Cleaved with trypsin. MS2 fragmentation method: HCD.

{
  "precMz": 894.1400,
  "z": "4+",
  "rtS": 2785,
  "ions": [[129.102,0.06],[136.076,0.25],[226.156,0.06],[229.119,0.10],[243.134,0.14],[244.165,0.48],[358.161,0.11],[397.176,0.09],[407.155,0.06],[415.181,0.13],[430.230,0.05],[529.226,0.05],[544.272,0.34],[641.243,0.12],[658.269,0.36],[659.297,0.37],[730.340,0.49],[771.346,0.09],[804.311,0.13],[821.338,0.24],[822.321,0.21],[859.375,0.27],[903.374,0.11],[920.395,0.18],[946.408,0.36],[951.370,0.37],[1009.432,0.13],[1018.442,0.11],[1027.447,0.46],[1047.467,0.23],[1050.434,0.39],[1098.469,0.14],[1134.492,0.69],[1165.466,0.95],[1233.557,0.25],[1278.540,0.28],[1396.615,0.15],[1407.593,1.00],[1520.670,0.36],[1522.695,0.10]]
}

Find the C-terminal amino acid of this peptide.
Lysine (K)

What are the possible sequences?
1. (-17.03)-QEVESHEEVDLELPSTENEYVSTSEADGGGEPK (confidence 99%)

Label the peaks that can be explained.
244.17 (y2), 430.23 (y4), 544.27 (y6), 659.30 (y7), 730.34 (y8), 859.38 (y9), 946.41 (y10), 1047.47 (y11), 1134.49 (y12), 1233.56 (y13), 1396.62 (y14), 1027.45 (y20++), 822.32 (b7), 951.37 (b8), 1050.43 (b9), 1165.47 (b10), 1278.54 (b11), 1407.59 (b12), 1520.67 (b13), 129.10 (y1-H2O), 226.16 (y2-H2O), 1018.44 (y20-H2O++), 804.31 (b7-H2O), 229.12 (internal EV), 243.13 (internal LE), 358.16 (internal EVE), 407.16 (internal NEY), 415.18 (internal PSTE), 529.23 (internal PSTEN), 658.27 (internal PSTENE), 136.08 (immonium Y)

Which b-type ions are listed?
b7, b8, b9, b10, b11, b12 and b13.

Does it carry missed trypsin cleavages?
Missed cleavages: none.

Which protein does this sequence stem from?
WW domain-binding protein 4 (WBP4, O75554), residues 302 to 334.

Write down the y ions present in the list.
y2, y4, y6, y7, y8, y9, y10, y11, y12, y13, y14 and y20.